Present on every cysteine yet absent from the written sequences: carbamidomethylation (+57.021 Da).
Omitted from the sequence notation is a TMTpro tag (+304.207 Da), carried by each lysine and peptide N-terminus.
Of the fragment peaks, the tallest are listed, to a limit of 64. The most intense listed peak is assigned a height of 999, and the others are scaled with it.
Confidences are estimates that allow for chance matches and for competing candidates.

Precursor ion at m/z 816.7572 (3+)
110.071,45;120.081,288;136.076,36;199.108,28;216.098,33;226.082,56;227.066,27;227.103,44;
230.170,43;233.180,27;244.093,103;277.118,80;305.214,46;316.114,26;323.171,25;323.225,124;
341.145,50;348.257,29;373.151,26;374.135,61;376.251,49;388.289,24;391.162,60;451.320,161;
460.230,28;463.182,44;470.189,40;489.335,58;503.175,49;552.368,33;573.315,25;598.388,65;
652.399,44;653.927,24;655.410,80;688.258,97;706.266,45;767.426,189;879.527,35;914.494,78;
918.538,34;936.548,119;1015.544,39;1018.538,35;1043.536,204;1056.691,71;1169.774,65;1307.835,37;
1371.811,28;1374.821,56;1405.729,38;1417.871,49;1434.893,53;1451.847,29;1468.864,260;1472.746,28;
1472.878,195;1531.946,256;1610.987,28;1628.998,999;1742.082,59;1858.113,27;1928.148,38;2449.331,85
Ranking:
1) ALYDFEPENEGE(-18.01)LGFK: strong
Elemental formula: C101[13C]14H168N20[15N]4O34 | Monoisotopic mass: 2447.2506 Da | Mass error: -0.3 ppm | Matched intensity: 32% | Bonds covered: 11 of 15 | From protein: Endophilin-A1 (Sh3gl2, O35179) | Species: Rattus norvegicus | Order not shown by the fragments: P7-E10, E12-L13
Explained peaks:
110.071,45 unassigned;120.081,288 F immonium;136.076,36 Y immonium;199.108,28 unassigned;216.098,33 unassigned;226.082,56 unassigned;227.066,27 unassigned;227.103,44 unassigned;
230.170,43 unassigned;233.180,27 unassigned;244.093,103 unassigned;277.118,80 unassigned;305.214,46 cleaved tag;316.114,26 unassigned;323.171,25 unassigned;323.225,124 unassigned;
341.145,50 int(PEN);348.257,29 a1;373.151,26 unassigned;374.135,61 unassigned;376.251,49 b1;388.289,24 unassigned;391.162,60 unassigned;451.320,161 y1;
460.230,28 unassigned;463.182,44 unassigned;470.189,40 int(EPEN);489.335,58 b2;503.175,49 unassigned;552.368,33 unassigned;573.315,25 unassigned;598.388,65 y2;
652.399,44 b3;653.927,24 unassigned;655.410,80 y3;688.258,97 unassigned;706.266,45 unassigned;767.426,189 b4;879.527,35 y5;914.494,78 b5;
918.538,34 y6-18;936.548,119 y6;1015.544,39 a6;1018.538,35 unassigned;1043.536,204 b6;1056.691,71 unassigned;1169.774,65 unassigned;1307.835,37 unassigned;
1371.811,28 unassigned;1374.821,56 unassigned;1405.729,38 y10;1417.871,49 unassigned;1434.893,53 unassigned;1451.847,29 unassigned;1468.864,260 unassigned;1472.746,28 unassigned;
1472.878,195 unassigned;1531.946,256 unassigned;1610.987,28 unassigned;1628.998,999 unassigned;1742.082,59 unassigned;1858.113,27 unassigned;1928.148,38 unassigned;2449.331,85 unassigned

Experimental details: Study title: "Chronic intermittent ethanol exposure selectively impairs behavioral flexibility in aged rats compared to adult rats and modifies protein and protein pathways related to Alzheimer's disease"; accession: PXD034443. Source species: Rattus norvegicus. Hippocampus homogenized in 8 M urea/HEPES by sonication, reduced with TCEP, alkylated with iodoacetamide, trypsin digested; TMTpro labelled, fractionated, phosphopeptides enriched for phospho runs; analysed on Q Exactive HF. Experimental condition: material: hippocampus; time: aged (70 weeks old at start); tmt mix: ethanol gavage and water gavage rats; fraction: 23. Digestion protease: trypsin. The instrument was Q Exactive HF.